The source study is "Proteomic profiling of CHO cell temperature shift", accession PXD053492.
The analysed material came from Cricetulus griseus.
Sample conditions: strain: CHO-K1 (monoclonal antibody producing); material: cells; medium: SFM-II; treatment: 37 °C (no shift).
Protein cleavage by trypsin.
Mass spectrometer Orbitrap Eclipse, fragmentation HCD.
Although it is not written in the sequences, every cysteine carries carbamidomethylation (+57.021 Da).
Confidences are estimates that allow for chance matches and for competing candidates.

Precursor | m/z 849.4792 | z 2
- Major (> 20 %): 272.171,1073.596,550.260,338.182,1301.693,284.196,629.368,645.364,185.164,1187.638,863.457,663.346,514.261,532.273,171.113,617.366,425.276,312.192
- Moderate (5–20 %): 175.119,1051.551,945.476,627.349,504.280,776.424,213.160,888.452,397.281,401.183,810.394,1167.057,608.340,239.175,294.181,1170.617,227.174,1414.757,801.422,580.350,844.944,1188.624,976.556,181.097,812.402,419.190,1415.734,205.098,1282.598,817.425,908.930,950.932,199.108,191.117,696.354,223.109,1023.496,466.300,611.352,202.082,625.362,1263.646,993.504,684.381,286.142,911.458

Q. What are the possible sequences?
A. {"VALLNNPLSIIPDYR": "99%"}

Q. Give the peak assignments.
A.
1073.596	y_9
550.260	y_4
338.182	y_2
1301.693	y_11
284.196	b_3
1187.638	y_10
863.457	y_7
663.346	y_5
171.113	b_2
175.119	y_1
776.424	y_6
397.281	b_4
608.340	b_6-NH3
1170.617	y_10-NH3
227.174	int. LL
1414.757	y_12
976.556	y_8
625.362	b_6

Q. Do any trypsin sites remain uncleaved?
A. No missed sites.